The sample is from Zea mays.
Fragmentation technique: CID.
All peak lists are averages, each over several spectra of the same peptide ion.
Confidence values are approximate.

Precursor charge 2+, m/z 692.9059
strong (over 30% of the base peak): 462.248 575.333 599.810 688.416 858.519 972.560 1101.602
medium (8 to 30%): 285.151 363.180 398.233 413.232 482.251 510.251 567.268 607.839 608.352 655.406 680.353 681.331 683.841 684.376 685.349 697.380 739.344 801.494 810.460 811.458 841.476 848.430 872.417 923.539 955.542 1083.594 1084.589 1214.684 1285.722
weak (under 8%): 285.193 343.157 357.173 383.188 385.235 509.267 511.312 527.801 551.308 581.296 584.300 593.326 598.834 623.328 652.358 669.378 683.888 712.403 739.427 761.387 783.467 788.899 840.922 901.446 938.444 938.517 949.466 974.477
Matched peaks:
mz,ion
285.151,int. NGL
357.173,int. LEN
363.180,y3
385.235,a4
398.233,int. NGLI
413.232,b4
462.248,y4
509.267,b5-H2O
510.251,b5-NH3
551.308,y10²⁺
567.268,b6-NH3
575.333,y5
584.300,b6
598.834,y11-H2O²⁺
607.839,y11²⁺
669.378,a7
680.353,b7-NH3
683.888,prec-H2O²⁺
684.376,prec-NH3²⁺
688.416,y6
697.380,b7
801.494,y7
810.460,b8
858.519,y8
923.539,b9
955.542,y9-NH3
972.560,y9
1083.594,y10-H2O
1084.589,y10-NH3
1101.602,y10
1214.684,y11
1285.722,y12
Best hit: VALENGLILVDTK, almost certain, 99%
Intensity explained: 69%; Backbone bonds with an ion: 10 of 12; Order not fixed by the main ion series: D11-K13